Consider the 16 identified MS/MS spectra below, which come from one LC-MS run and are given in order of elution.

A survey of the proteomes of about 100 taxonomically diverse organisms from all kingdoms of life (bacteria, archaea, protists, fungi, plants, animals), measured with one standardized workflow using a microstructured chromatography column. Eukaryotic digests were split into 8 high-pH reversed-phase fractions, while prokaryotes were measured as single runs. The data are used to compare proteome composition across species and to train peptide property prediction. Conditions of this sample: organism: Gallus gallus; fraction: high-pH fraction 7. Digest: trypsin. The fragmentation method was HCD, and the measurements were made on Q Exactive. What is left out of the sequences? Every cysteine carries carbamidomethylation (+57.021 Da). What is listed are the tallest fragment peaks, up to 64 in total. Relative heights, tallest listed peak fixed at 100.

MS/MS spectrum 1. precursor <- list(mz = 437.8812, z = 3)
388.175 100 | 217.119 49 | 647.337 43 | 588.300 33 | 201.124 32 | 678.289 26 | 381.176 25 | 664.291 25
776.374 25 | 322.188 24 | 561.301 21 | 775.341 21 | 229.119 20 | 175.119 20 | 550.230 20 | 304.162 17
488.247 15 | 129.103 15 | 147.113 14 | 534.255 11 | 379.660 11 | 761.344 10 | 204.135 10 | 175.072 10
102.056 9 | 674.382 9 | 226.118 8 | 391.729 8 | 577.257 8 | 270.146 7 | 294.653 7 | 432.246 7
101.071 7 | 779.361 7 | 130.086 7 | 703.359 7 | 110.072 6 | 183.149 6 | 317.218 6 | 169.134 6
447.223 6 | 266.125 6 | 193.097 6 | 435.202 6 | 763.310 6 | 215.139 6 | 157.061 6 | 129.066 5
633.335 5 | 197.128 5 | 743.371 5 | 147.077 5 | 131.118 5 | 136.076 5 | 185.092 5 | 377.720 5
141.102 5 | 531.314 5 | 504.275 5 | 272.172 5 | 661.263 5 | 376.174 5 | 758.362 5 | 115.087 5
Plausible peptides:
- HQQSQGDVDLGK (confidence 0.90)
Labelled peaks:
147.113 y1
204.135 y2
317.218 y3
432.246 y4
531.314 y5
703.359 y7
266.125 b2
129.103 y1-H2O
130.086 y1-NH3
376.174 b3-H2O
763.310 b7-H2O
101.071 imm Q
110.072 imm H

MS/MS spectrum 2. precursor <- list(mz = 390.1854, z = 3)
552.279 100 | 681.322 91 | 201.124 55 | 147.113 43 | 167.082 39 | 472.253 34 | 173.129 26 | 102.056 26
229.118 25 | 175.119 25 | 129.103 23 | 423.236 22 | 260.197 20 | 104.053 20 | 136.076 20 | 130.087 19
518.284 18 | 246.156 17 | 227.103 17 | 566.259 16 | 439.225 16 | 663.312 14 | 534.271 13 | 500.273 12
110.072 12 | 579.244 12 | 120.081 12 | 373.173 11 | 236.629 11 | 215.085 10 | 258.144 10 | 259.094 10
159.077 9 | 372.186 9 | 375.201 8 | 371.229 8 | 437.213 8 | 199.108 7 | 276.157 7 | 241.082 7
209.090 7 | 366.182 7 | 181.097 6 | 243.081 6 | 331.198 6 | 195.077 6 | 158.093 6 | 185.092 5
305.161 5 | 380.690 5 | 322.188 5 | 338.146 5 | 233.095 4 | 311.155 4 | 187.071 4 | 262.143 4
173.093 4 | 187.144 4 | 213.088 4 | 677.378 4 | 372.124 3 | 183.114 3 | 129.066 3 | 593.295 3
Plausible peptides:
- VEHAEMPEAR (confidence 0.99)
Labelled peaks:
175.119 y1
246.156 y2
375.201 y3
472.253 y4
236.629 y4++
229.118 b2
366.182 b3
437.213 b4
566.259 b5
158.093 y1-NH3
201.124 a2
338.146 int(EHA)
102.056 imm E
104.053 imm M
110.072 imm H

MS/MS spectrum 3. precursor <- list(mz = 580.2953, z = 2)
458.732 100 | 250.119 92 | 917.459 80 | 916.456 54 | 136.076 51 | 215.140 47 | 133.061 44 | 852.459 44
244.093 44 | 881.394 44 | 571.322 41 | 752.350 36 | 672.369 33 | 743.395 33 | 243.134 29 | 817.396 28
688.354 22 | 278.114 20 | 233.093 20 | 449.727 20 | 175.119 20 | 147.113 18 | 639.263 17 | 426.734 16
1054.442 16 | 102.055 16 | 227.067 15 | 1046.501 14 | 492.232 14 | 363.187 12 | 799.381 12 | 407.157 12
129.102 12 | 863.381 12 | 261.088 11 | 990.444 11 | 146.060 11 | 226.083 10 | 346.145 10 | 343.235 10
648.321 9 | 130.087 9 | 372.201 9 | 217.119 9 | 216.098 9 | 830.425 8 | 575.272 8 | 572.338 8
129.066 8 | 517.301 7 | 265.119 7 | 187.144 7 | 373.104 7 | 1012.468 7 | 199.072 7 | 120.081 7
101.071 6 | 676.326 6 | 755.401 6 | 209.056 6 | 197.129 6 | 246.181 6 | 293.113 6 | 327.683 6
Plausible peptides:
- LESSPESSPVK (confidence 0.99)
Labelled peaks:
147.113 y1
246.181 y2
343.235 y3
517.301 y5
743.395 y7
372.201 y7++
830.425 y8
917.459 y9
1046.501 y10
243.134 b2
129.102 y1-H2O
130.087 y1-NH3
215.140 a2
102.055 imm E

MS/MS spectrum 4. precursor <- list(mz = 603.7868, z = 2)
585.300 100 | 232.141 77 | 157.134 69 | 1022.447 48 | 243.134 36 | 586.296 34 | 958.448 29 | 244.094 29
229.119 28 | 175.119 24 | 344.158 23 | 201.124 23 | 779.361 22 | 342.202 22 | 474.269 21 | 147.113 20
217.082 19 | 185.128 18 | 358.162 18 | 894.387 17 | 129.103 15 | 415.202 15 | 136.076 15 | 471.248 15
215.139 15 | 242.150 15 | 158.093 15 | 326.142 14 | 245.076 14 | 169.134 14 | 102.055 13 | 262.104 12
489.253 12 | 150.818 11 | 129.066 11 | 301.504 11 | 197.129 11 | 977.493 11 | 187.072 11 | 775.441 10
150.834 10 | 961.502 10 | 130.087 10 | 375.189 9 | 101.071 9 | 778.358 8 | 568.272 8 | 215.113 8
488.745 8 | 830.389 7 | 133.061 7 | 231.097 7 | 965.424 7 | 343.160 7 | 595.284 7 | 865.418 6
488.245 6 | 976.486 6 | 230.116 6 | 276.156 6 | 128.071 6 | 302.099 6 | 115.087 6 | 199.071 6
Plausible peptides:
- ALGADDQM[Oxidation]LEK (confidence 0.99)
Labelled peaks:
147.113 y1
276.156 y2
779.361 y6
894.387 y7
965.424 y8
1022.447 y9
568.272 y10++
185.128 b2
242.150 b3
129.103 y1-H2O
130.087 y1-NH3
830.389 y7-CH4SO
958.448 y9-CH4SO
157.134 a2
244.094 int(GAD)
302.099 int(ADD)
101.071 imm Q
102.055 imm E

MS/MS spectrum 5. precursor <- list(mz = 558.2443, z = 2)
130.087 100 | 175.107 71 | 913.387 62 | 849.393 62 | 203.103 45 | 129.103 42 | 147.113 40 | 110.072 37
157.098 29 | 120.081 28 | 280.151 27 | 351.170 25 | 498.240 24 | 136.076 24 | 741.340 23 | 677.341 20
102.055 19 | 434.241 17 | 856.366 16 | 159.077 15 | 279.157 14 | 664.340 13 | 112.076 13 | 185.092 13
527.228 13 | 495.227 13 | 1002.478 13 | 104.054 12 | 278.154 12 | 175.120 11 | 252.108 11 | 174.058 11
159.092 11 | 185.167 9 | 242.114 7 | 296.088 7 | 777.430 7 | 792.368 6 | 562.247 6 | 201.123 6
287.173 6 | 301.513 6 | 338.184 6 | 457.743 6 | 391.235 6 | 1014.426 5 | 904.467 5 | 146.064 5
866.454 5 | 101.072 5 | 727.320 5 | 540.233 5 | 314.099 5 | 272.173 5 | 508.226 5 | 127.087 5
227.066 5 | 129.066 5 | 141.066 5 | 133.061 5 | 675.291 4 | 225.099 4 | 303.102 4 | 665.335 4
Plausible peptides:
- TTGDGWFGM[Oxidation]K (confidence 0.99)
Labelled peaks:
147.113 y1
351.170 y3
498.240 y4
741.340 y6
856.366 y7
913.387 y8
203.103 b2
129.103 y1-H2O
130.087 y1-NH3
287.173 y3-CH4SO
434.241 y4-CH4SO
677.341 y6-CH4SO
792.368 y7-CH4SO
849.393 y8-CH4SO
185.092 b2-H2O
242.114 b3-H2O
175.107 a2
141.066 int(TG-H2O)
159.077 int(TG)
104.054 imm M
120.081 imm F
159.092 imm W

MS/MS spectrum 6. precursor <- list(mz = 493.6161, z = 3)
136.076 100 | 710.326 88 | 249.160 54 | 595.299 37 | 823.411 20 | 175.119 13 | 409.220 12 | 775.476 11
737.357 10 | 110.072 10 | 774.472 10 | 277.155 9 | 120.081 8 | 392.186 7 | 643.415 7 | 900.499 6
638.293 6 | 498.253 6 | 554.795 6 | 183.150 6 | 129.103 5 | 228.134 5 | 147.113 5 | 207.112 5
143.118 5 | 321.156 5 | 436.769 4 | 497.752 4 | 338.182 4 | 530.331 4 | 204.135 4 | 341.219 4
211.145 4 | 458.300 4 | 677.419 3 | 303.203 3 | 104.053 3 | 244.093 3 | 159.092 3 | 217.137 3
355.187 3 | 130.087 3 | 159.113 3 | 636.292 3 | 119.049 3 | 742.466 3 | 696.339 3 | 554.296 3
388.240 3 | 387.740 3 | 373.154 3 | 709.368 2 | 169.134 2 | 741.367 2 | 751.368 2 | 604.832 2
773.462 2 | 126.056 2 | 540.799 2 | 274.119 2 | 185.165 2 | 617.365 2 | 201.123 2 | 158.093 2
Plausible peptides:
- AVEHSNVVINLVGK (confidence 0.90)
Labelled peaks:
147.113 y1
204.135 y2
303.203 y3
530.331 y5
643.415 y6
638.293 b6
737.357 b7
129.103 y1-H2O
130.087 y1-NH3
143.118 a2
709.368 a7
110.072 imm H

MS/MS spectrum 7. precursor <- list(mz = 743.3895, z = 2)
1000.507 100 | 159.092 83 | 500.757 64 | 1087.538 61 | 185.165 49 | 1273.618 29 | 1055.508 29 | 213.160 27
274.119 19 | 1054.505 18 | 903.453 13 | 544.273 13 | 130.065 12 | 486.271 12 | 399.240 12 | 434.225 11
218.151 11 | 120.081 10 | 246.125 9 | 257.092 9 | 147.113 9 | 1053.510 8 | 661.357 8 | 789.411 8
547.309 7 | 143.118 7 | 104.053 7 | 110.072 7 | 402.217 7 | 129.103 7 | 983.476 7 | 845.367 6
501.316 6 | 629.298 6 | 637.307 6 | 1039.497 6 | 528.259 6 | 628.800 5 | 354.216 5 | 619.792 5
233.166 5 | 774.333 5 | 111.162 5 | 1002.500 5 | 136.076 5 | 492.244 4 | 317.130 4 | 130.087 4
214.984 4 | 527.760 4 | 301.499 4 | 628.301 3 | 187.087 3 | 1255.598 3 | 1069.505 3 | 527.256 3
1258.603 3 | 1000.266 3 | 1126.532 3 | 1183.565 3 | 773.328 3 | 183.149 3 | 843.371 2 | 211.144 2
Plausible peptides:
- LVWSPNQNLSEAK (confidence 0.99)
Labelled peaks:
147.113 y1
218.151 y2
434.225 y4
547.309 y5
661.357 y6
789.411 y7
903.453 y8
1000.507 y9
500.757 y9++
1087.538 y10
544.273 y10++
1273.618 y11
637.307 y11++
213.160 b2
399.240 b3
486.271 b4
129.103 y1-H2O
130.087 y1-NH3
983.476 y9-NH3
492.244 y9-NH3++
1255.598 y11-H2O
628.301 y11-H2O++
628.800 y11-NH3++
185.165 a2
246.125 int(WS-CO)
274.119 int(WS)
159.092 imm W
629.298 y11-NH3++ 13C

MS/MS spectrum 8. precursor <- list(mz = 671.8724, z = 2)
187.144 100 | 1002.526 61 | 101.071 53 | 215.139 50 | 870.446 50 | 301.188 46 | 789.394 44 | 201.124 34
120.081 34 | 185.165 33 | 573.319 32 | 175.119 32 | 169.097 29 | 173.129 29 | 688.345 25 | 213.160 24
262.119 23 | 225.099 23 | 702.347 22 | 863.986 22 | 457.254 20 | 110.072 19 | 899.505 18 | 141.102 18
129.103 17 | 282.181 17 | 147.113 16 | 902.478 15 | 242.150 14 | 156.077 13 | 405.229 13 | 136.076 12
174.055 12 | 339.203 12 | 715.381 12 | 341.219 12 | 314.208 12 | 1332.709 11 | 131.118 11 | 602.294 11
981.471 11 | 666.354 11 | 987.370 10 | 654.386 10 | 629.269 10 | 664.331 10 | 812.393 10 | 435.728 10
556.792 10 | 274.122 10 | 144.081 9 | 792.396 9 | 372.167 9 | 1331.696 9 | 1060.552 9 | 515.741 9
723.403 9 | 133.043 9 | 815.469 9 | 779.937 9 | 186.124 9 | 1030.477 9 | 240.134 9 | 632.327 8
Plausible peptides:
- VLQPIQFTDPGK (confidence 0.99)
Labelled peaks:
147.113 y1
301.188 y3
664.331 y6
792.396 y7
1002.526 y9
213.160 b2
341.219 b3
129.103 y1-H2O
186.124 y2-H2O
556.792 y10-H2O++
185.165 a2
101.071 imm Q
120.081 imm F

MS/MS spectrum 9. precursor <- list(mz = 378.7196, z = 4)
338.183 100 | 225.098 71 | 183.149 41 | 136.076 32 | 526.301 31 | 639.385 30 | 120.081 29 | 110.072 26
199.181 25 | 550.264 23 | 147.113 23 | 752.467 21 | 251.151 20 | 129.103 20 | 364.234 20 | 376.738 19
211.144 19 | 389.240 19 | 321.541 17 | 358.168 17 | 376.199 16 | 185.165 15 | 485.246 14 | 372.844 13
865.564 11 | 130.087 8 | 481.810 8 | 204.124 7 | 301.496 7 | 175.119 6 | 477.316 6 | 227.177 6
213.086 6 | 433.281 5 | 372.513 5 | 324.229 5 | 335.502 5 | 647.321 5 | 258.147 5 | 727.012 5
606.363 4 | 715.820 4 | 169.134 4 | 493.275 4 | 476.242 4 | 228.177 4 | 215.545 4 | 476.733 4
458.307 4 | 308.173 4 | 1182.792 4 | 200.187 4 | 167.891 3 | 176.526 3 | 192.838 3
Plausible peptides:
- SHLPDPIIIHLEK (confidence 0.99)
Labelled peaks:
147.113 y1
389.240 y3
526.301 y4
639.385 y5
752.467 y6
376.738 y6++
433.281 y7++
481.810 y8++
321.541 y8+++
225.098 b2
338.183 b3
550.264 b5
647.321 b6
129.103 y1-H2O
130.087 y1-NH3
258.147 y2-H2O
183.149 int(LP-CO)
199.181 int(II-CO)
211.144 int(LP)
213.086 int(PD)
227.177 int(II)
251.151 int(HL)
324.229 int(PII)
364.234 int(IIH)
493.275 int(IHLE)
110.072 imm H

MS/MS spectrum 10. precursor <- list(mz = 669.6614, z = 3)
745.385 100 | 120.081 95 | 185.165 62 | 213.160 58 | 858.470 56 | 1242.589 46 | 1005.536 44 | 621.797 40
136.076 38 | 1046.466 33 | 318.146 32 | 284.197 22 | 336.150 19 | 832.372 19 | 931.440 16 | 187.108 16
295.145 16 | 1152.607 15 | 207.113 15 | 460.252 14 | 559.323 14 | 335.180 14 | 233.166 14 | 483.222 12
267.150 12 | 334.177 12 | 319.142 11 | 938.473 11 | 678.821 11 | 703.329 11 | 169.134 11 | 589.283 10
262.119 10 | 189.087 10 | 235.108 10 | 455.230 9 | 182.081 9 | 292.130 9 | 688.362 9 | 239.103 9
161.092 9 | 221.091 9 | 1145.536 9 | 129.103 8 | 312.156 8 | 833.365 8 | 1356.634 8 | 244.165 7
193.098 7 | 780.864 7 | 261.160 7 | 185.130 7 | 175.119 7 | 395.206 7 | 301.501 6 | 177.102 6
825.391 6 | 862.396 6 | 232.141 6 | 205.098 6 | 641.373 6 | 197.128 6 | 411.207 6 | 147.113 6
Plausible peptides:
- VLAYGFNPVDVENGHYGR (confidence 0.99)
Labelled peaks:
175.119 y1
232.141 y2
395.206 y3
589.283 y5
295.145 y5++
703.329 y6
832.372 y7
931.440 y8
1046.466 y9
1145.536 y10
1242.589 y11
621.797 y11++
1356.634 y12
678.821 y12++
780.864 y14++
862.396 y15++
213.160 b2
284.197 b3
185.165 a2
169.134 int(PV-CO)
177.102 int(GF-CO)
185.130 int(LA)
193.098 int(YG-CO)
197.128 int(PV)
205.098 int(GF)
207.113 int(AY-CO)
221.091 int(YG)
235.108 int(AY)
262.119 int(FN)
292.130 int(AYG)
312.156 int(PVD)
319.142 int(GFN)
120.081 imm F
136.076 imm Y

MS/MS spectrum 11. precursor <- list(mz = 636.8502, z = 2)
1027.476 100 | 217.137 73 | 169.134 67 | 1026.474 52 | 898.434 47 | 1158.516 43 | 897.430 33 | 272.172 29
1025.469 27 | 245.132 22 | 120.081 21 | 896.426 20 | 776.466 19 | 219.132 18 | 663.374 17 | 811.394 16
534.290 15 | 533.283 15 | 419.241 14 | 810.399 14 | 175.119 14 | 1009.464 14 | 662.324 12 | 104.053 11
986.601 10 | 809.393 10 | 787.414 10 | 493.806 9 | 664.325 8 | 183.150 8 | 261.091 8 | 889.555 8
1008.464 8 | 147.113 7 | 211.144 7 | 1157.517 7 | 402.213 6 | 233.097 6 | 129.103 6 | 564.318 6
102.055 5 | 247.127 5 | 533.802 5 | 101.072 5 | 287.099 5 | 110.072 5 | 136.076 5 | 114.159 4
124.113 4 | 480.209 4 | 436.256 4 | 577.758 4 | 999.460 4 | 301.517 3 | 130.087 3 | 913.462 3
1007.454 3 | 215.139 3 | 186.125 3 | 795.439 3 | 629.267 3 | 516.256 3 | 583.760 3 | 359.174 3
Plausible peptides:
- GDNPLIVQFAAK (confidence 0.90)
Labelled peaks:
147.113 y1
436.256 y4
564.318 y5
776.466 y7
889.555 y8
986.601 y9
493.806 y9++
287.099 b3
129.103 y1-H2O
130.087 y1-NH3
480.209 b5-NH3
101.072 imm Q
120.081 imm F
Likely interfering peptide: IMESFENPFR, charge 2, m/z 635.30; its peaks: y1 175.119, b2 245.132, y3 419.241, y4 533.283, y5 662.324, y6 809.393, y7 896.426, y8 1025.469

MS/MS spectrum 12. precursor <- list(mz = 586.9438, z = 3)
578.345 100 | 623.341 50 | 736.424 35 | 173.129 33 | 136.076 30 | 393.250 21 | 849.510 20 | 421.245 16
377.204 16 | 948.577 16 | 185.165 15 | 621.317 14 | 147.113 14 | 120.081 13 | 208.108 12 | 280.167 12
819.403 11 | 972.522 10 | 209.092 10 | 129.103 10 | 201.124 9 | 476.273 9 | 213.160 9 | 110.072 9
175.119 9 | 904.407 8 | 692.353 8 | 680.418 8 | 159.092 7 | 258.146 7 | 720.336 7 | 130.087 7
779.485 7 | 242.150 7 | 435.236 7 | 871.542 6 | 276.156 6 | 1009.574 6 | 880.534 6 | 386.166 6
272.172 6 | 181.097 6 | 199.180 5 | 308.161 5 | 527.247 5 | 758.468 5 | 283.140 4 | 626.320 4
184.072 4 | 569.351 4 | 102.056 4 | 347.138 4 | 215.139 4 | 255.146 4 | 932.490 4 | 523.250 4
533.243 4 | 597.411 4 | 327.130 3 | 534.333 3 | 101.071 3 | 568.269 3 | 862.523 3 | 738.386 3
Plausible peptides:
- VPGGDTVYDYAWYPR (confidence 0.90)
Labelled peaks:
175.119 y1
272.172 y2
435.236 y3
621.317 y4
692.353 y5
527.247 b6
626.320 b7
904.407 b9
255.146 y2-NH3
136.076 imm Y
159.092 imm W
Likely interfering peptide: QPVLIFVTEK, charge 2, m/z 587.35; its peaks: y1 147.113, y2 276.156, y3 377.204, y4 476.273, y5 623.341, y6 736.424, y7 849.510, y8 948.577

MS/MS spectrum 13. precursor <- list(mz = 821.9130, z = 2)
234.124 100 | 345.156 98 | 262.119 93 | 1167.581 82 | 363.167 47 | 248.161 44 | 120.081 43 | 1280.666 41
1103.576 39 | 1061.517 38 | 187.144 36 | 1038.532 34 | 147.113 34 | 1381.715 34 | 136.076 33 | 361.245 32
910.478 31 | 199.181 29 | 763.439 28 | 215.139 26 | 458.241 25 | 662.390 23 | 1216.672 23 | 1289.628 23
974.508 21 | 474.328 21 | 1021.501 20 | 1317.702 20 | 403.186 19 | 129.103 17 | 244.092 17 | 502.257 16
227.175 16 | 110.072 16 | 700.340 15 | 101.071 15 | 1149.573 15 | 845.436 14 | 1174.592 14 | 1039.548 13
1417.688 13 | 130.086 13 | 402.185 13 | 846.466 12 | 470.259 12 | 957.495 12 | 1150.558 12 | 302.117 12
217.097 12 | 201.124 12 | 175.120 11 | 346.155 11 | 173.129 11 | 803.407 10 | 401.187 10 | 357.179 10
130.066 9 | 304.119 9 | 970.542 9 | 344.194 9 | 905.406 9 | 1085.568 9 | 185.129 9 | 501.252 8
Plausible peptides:
- NFTIEQM[Oxidation]TGMLLTK (confidence 0.99)
Labelled peaks:
147.113 y1
248.161 y2
361.245 y3
474.328 y4
662.390 y6
763.439 y7
910.478 y8
1038.532 y9
1167.581 y10
1280.666 y11
1381.715 y12
262.119 b2
363.167 b3
129.103 y1-H2O
130.086 y1-NH3
1021.501 y9-NH3
1103.576 y10-CH4SO
1149.573 y10-H2O
1150.558 y10-NH3
1317.702 y12-CH4SO
345.156 b3-H2O
458.241 b4-H2O
234.124 a2
187.144 int(TI-CO)
215.139 int(TI)
101.071 imm Q
120.081 imm F
Likely interfering peptide: IIQDLSESSFTYLK, charge 2, m/z 822.43; its peaks: b2 227.175, b4 470.259, y7 845.436, y9 1061.517, y11 1289.628, y12 1417.688

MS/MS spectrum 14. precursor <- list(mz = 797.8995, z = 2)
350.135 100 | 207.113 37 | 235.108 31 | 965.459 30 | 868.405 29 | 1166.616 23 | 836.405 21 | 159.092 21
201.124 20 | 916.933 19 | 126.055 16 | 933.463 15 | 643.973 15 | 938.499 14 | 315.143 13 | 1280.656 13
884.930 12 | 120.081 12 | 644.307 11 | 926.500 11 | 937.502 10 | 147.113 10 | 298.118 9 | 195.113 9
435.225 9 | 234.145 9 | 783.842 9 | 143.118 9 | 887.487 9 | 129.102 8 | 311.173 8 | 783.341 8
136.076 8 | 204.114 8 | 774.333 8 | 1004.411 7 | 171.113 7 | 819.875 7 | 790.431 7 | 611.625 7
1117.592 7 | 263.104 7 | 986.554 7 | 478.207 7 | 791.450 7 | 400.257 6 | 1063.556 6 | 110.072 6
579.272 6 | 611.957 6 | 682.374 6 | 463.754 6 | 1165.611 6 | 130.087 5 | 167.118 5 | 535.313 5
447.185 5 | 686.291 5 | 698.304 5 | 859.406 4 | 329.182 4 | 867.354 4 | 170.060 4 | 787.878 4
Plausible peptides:
- WQYMVLDEAQALK (confidence 0.85)
- WQYMVLDEAQAIK (confidence 0.05)
Labelled peaks (best match):
147.113 y1
887.487 y8
986.554 y9
1117.592 y10
1280.656 y11
315.143 b2
478.207 b3
129.102 y1-H2O
130.087 y1-NH3
298.118 b2-NH3
136.076 imm Y
159.092 imm W

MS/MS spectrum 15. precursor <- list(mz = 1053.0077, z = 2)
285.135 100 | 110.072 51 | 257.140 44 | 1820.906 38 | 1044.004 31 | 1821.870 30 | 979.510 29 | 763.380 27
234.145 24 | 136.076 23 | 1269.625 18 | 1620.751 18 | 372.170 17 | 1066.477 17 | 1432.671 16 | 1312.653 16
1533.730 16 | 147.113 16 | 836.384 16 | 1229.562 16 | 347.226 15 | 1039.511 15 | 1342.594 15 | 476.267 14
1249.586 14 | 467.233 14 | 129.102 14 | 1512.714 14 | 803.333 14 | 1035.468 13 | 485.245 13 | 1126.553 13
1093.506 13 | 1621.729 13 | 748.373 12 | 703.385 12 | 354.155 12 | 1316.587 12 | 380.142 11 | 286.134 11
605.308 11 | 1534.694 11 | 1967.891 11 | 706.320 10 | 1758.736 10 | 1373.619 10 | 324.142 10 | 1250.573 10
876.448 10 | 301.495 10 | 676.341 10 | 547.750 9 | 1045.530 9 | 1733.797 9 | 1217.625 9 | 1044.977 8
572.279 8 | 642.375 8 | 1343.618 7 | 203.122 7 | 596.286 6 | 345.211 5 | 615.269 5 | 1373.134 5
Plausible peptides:
- HFSLSTYTEYISAEELSK (confidence 0.99)
Labelled peaks:
147.113 y1
234.145 y2
347.226 y3
476.267 y4
605.308 y5
676.341 y6
763.380 y7
876.448 y8
1039.511 y9
1269.625 y11
1432.671 y12
1533.730 y13
1620.751 y14
1820.906 y16
285.135 b2
372.170 b3
485.245 b4
572.279 b5
836.384 b7
1066.477 b9
1229.562 b10
615.269 b10++
129.102 y1-H2O
354.155 b3-H2O
467.233 b4-H2O
706.320 b12-H2O++
257.140 a2
1044.004 prec-H2O++
110.072 imm H
136.076 imm Y

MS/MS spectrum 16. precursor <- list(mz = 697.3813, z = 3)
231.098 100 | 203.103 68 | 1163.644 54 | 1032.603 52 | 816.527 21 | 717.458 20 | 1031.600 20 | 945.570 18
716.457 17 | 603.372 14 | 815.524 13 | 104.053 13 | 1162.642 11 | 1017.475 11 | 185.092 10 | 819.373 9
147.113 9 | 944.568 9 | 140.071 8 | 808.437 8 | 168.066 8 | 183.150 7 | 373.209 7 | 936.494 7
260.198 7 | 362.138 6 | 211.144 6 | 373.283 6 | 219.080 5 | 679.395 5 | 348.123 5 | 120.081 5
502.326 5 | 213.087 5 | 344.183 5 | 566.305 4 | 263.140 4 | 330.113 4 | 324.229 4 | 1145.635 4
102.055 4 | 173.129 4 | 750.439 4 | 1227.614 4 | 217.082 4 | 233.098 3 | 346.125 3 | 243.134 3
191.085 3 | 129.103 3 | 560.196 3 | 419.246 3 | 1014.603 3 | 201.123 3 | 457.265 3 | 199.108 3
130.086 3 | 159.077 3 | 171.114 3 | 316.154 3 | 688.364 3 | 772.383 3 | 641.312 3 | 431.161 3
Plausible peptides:
- IESPIPILPLPTPDTETEK (confidence 0.90)
Labelled peaks:
147.113 y1
819.373 y7
1017.475 y9
1227.614 y11
243.134 b2
750.439 b7
129.103 y1-H2O
130.086 y1-NH3
102.055 imm E
Likely interfering peptide: TEMSEVLTEILK, charge 2, m/z 696.87; its peaks: b2 231.098, y2 260.198, b3 362.138, y3 373.283, y4 502.326, y5 603.372, y6 716.457, y7 815.524, y8 944.568, y9 1031.600, y10 1162.642